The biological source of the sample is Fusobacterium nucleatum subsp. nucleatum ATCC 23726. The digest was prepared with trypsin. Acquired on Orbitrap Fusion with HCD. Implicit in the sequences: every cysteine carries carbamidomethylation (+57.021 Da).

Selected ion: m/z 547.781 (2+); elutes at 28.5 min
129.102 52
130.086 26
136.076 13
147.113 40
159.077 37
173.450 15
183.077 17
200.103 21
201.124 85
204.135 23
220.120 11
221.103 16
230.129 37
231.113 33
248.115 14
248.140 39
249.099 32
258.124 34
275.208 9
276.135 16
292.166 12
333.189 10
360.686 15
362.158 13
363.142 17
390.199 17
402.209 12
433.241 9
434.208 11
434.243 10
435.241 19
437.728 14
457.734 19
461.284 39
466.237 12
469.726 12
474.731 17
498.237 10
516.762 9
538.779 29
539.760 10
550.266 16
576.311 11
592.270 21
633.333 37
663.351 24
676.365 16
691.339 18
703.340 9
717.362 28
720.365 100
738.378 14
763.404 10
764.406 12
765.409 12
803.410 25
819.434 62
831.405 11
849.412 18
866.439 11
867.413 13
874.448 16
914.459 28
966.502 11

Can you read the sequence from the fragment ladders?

In neutral form, the 2+ precursor at m/z 547.781 has a mass of 1093.547 Da.

y series, read from the C-terminus, beginning at water plus a proton (19.018):
y1 147.113: +128.095 = K
y(n) 461.284: +314.171 = a gap consistent with K + W
y(n) 576.311: +115.027 = D
y(n) 633.333: +57.022 = G
y(n) 720.365: +87.032 = S
y(n) 819.434: +99.069 = V
y(n) 966.502: +147.068 = F
The whole peptide (MH+) lies 128.05 above the last y ion, matching Q

Sequence with mass gaps: QFVSGD[314.171]K.

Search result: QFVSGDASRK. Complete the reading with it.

- ASR: calculated 314.170, observed 314.171
The peptide's calculated mass is 1093.552 Da.

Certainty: 99%
Explained peaks: 720.365 is y(7) | 819.434 is y(8) | 129.102 is y(1)-H2O | 147.113 is y(1) | 248.140 is a(2) | 461.284 is y(4) | 633.333 is y(6) | 258.124 is b(2)-H2O | 538.779 is p-H2O++ | 130.086 is y(1)-NH3 | 474.731 is b(9)++ | 276.135 is b(2) | 360.686 is y(7)++ | 576.311 is y(5) | 966.502 is y(9) | 703.340 is y(7)-NH3